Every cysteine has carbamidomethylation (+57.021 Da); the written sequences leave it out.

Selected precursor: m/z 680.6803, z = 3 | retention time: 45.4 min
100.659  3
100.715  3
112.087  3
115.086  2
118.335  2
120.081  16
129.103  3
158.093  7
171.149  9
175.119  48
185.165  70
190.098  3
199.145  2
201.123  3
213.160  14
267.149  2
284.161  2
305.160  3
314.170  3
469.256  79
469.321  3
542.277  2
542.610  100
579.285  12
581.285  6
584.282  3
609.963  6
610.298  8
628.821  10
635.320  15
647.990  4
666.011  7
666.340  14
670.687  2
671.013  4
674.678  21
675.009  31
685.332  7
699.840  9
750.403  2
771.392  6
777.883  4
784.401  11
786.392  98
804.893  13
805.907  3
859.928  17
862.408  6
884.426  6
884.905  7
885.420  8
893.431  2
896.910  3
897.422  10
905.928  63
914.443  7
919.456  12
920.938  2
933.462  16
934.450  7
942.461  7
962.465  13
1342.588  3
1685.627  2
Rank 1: VISDARENSQRVTDFFR
Certainty: 99%
Mods: none | Formula: C87H138N28O29 | Calculated mass: 2039.0185 Da | Precursor mass error: +0.3 ppm | Cleavages seen: 9 of 16 | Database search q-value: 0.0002 | Measured neutral mass: 2039.019 Da
Matched peaks: 175.119: y1, 469.256: y3, 584.282: y4, 685.332: y5, 784.401: y6, 635.320: y10++, 699.840: y11++, 914.443: y15++, 609.963: y15+++, 213.160: b2, 771.392: b7, 628.821: b11++, 786.392: b14++, 859.928: b15++, 933.462: b16++, 158.093: y1-NH3, 305.160: y2-NH3, 804.893: y13-NH3++, 862.408: y14-NH3++, 905.928: y15-NH3++, 962.465: y16-NH3++, 185.165: a2, 674.678: precursor-H2O+++, 675.009: precursor-NH3+++, 201.123: int(IS), 112.087: Imm-R-NH3, 120.081: Imm-F, 610.298: y15+++ isotope

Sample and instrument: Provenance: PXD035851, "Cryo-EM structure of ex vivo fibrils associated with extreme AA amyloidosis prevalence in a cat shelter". The sample is from Felis catus. Conditions of this sample: strain: domestic short hair; material: kidney; health: AA amyloidosis with renal failure; setting: animal shelter. Peptides were produced with trypsin as the protease. Spectra were acquired by HCD fragmentation; the instrument was Q Exactive.